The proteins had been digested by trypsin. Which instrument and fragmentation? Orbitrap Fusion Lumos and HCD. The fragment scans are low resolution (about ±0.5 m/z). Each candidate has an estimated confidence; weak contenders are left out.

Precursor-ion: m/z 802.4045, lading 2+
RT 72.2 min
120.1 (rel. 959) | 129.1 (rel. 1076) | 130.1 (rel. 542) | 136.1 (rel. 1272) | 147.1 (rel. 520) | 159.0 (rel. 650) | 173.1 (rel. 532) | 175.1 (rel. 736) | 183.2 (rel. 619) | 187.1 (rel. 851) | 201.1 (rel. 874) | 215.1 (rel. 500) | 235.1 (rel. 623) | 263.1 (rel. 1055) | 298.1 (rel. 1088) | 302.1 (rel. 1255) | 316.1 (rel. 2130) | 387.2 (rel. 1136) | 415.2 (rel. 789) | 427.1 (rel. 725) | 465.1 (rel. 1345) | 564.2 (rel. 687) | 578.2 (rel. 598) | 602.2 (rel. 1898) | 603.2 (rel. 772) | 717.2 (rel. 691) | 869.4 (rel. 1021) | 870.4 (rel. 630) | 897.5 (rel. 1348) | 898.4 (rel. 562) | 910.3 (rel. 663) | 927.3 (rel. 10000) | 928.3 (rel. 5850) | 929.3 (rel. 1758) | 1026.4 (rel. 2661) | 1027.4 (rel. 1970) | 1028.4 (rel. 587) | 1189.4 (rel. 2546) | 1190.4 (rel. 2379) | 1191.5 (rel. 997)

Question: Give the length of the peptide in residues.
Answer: Residue count: 13.

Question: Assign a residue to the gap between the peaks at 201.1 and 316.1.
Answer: The separation is 115.0, consistent with aspartate (D) at residue mass 115.0.

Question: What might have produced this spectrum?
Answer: ISDVYVPLDYYTR
Probability correct: 0.99
Close rivals: -

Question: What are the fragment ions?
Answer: 175.1 y1, 602.2 y4, 717.2 y5, 927.3 y7, 1026.4 y8, 1189.4 y9, 201.1 b2, 316.1 b3, 415.2 b4, 578.2 b5, 910.3 y7-NH3, 183.2 b2-H2O, 298.1 b3-H2O, 869.4 b8-H2O, 173.1 a2, 387.2 a4, 136.1 imm(Y), 603.2 y4 isotope, 870.4 b8-H2O isotope, 928.3 y7 isotope, 1027.4 y8 isotope, 1190.4 y9 isotope

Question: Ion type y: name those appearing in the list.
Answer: y1, y4, y5, y7, y8 and y9.

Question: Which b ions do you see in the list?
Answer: b2, b3, b4 and b5.

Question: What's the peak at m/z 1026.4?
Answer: The peak at m/z 1026.4 comes from y8, that is, the last 8 residues (VPLDYYTR), charge 1+.